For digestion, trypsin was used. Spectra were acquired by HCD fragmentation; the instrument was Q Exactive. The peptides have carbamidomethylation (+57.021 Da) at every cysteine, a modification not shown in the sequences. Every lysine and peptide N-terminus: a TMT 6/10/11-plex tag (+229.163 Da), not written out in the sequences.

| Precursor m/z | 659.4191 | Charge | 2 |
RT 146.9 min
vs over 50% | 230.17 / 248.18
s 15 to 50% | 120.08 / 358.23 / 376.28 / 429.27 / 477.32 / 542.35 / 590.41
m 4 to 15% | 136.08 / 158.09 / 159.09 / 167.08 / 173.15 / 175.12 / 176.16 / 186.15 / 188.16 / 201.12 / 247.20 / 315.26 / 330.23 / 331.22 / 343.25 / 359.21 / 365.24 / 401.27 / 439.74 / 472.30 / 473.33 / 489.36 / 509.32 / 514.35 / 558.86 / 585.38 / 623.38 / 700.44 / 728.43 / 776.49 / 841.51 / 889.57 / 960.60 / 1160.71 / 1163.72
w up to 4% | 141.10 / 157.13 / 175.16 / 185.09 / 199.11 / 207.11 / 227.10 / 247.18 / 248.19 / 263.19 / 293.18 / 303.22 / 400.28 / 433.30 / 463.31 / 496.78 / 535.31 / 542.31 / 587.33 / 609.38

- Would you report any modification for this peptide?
  No modifications to list.

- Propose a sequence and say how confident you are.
  QALWLTK, 0.99

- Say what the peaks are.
  230.17 = tag ion, 376.28 = y1, 429.27 = b2, 358.23 = b1, 542.35 = b3, 477.32 = y2, 590.41 = y3, 330.23 = a1, 728.43 = b4, 776.49 = y4, 159.09 = imm W, 841.51 = b5, 401.27 = a2, 889.57 = y5, 960.60 = y6, 700.44 = a4, 472.30 = y6-NH3^2, 514.35 = a3

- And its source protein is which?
  Large ribosomal subunit protein mL37 (MRPL37, Q9BZE1), residues 119 to 125.